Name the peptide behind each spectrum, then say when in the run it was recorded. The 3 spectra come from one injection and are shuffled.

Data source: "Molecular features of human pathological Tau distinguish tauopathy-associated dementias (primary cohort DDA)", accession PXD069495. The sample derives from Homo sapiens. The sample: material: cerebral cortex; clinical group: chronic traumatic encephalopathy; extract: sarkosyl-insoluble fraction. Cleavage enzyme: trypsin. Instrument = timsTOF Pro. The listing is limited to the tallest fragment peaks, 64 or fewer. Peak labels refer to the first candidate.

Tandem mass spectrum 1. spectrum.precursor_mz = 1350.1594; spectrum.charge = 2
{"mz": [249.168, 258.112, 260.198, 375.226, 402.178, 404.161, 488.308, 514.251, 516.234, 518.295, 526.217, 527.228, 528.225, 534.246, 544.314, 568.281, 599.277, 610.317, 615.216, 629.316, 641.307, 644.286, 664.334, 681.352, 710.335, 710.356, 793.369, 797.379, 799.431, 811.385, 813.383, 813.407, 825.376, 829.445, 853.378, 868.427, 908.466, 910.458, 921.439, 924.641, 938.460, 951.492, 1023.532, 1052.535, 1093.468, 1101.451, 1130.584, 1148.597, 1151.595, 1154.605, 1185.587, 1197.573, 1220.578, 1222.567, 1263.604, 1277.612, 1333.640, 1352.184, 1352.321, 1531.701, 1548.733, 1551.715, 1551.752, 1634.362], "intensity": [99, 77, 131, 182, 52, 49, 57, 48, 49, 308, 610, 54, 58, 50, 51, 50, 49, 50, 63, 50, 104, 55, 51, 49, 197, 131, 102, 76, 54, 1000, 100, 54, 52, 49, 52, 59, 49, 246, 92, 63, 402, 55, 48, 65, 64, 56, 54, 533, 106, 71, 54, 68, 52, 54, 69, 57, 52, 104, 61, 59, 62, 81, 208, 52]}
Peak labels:
- y2+, 260.20
- y3+, 375.23
- y4+, 526.22
- y6+, 710.34
- y7+, 811.39
- y8+, 910.46
- y9+, 1023.53
- y10+, 1151.60
- y13+, 1551.75
- b4+, 518.30
- b5+, 681.35
- b7+, 938.46
- b9+, 1148.60
- b12+, 1548.73
- y7-H2O+, 793.37
- y11-NH3+, 1263.60
- b5-NH3+, 664.33
- b7-NH3+, 921.44
- b9-H2O+, 1130.58
- b12-NH3+, 1531.70
Rank 1: YLLQYQEPIPC[Propionamide]EQLVTALC[Trioxidation]DIK - very likely
Retention time: 97.9 min

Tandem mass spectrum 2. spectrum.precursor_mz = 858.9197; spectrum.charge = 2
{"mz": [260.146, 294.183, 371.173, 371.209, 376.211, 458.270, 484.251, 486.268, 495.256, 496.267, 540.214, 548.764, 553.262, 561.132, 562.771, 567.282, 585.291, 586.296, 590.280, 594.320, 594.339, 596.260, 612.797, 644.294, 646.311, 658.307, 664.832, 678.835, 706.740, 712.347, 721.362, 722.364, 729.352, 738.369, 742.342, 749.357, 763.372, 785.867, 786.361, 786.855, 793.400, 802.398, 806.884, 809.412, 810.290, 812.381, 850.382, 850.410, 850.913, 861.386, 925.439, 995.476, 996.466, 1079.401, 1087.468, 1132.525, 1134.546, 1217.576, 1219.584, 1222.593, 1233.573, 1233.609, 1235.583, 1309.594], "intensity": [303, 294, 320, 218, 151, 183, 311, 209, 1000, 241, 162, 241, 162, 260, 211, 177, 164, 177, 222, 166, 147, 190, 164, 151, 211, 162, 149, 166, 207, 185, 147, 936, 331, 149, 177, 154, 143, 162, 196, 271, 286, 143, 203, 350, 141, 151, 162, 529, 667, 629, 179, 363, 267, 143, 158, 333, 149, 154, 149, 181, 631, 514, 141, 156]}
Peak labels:
- y2+, 294.18
- y4+, 495.26
- y5+, 594.32
- y7+, 809.41
- y9+, 995.48
- y10+, 1132.53
- y11+, 1233.57
- b3+, 371.17
- b4+, 484.25
- b5+, 585.29
- b6+, 722.36
- b7+, 793.40
- b11+, 1222.59
- b12+, 1309.59
- b14++, 785.87
- y12-H2O++, 664.83
- y13-NH3++, 729.35
- b5-H2O+, 567.28
- b10-H2O++, 553.26
- b12-H2O++, 646.31
- parent-NH3++, 850.41
- parent-NH3++ iso1, 850.91
Rank 1: NQQITHAN[Deamidated]NTVSNFK - very likely
Retention time: 26.4 min

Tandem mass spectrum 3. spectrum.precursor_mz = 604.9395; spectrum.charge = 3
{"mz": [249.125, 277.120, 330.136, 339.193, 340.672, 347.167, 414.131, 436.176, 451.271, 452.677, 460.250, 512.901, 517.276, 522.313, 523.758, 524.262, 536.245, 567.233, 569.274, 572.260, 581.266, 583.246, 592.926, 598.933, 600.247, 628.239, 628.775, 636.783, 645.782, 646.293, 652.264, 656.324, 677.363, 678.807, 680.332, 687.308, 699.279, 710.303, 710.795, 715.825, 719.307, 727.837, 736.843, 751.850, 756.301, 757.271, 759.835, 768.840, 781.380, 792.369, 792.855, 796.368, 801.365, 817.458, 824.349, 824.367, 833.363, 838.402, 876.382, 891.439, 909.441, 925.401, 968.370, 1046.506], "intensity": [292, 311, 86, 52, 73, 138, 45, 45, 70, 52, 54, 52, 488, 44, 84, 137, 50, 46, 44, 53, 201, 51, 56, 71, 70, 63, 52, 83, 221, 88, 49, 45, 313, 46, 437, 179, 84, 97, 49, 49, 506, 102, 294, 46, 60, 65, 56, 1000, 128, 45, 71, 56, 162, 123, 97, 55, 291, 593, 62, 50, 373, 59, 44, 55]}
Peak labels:
- y3+, 347.17
- y4+, 460.25
- y5+, 517.28
- y6+, 680.33
- y6++, 340.67
- y7+, 781.38
- y8+, 838.40
- y9+, 909.44
- y10+, 1046.51
- y10++, 523.76
- y11++, 581.27
- y12++, 645.78
- y13++, 719.31
- y14++, 768.84
- y15++, 833.36
- b2+, 277.12
- b5+, 652.26
- b7++, 452.68
- b10++, 567.23
- y3-NH3+, 330.14
- y9-H2O+, 891.44
- y11-H2O++, 572.26
- y12-H2O++, 636.78
- y13-CH4SO++, 687.31
- y13-H2O++, 710.30
- y13-NH3++, 710.80
- y14-CH4SO++, 736.84
- y14-H2O++, 759.84
- y15-CH4SO++, 801.37
- y15-H2O++, 824.35
- a2+, 249.13
- parent-H2O+++, 598.93
Rank 1: FEVM[Oxidation]EDHAGTYGLGDR - near certain
Retention time: 45.4 min